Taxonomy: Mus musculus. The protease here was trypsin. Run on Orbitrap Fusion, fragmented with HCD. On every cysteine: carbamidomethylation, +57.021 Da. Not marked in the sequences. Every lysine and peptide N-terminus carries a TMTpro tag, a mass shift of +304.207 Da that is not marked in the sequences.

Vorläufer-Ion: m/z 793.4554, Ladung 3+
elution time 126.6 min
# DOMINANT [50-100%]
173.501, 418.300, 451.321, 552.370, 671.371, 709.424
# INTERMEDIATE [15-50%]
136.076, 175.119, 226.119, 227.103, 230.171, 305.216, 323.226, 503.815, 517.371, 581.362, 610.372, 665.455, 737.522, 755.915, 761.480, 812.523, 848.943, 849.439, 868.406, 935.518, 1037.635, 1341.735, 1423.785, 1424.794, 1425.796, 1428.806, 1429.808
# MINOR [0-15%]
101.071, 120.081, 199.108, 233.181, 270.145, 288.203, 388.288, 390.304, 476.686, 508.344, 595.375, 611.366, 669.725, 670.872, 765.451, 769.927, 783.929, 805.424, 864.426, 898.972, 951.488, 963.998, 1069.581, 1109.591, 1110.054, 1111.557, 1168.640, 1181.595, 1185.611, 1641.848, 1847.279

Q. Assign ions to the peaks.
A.
| m/z | ion |
|---|---|
| 451.321 | y1 +K |
| 552.370 | y2 +T |
| 665.455 | y3 +I |
| 812.523 | y4 +F |
| 1037.635 | y6 +PQ |
| 1641.848 | y12 |
| 737.522 | b1 +K |
| 503.815 | b4²⁺ +GPN[Deamidated] |
| 1341.735 | b7 +GYD |
| 671.371 | b7²⁺ |
| 783.929 | b9²⁺ +PQ |
| 848.943 | b10-NH3²⁺ |
| 101.071 | immonium Q |
| 120.081 | immonium F |
| 136.076 | immonium Y |
| 305.216 | whole tag |
| 849.439 | b10-NH3²⁺+i |

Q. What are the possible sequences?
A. KGPN[Deamidated]GYDPQFITK, 0.95

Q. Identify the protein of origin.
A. Putative helicase MOV-10 (Mov10, P23249), residues 716 to 728.